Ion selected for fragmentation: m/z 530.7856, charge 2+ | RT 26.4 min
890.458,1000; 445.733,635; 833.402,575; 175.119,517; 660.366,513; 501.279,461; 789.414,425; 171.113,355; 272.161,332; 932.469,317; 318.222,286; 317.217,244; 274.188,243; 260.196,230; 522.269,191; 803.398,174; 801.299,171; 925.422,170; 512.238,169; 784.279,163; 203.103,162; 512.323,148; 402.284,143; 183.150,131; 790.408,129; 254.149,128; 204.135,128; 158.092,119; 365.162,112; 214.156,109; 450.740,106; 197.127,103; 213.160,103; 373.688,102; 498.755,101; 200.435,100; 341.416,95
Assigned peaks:
ion	m/z
y3 +VRK	402.284
y5 +EE	660.366
y6 +E	789.414
y7 +T	890.458
y7²⁺	445.733
b2 +GI	171.113
b3 +T	272.161
b3-H2O	254.149
b5-H2O	512.238
precursor-NH3²⁺	522.269
Suggested sequence: GITEEEVRK (95%)
Modifications: none; Matched intensity: 42%; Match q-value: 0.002; Organism: Aquifex aeolicus; Stretches of unproven order: G1-I2, V7-K9

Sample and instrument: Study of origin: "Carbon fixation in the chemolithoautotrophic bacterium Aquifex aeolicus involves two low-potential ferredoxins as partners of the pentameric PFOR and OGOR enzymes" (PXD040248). Sampled organism(s): Aquifex aeolicus. Conditions of this sample: strain: VF5; material: cells; medium: SME mineral medium with thiosulfate under H2/CO2; time: late exponential phase; extract: total protein extract (5% SDS), S-Trap digestion. Digestion of the proteins employed trypsin. Tandem mass spectra were obtained on Q Exactive by means of HCD fragmentation.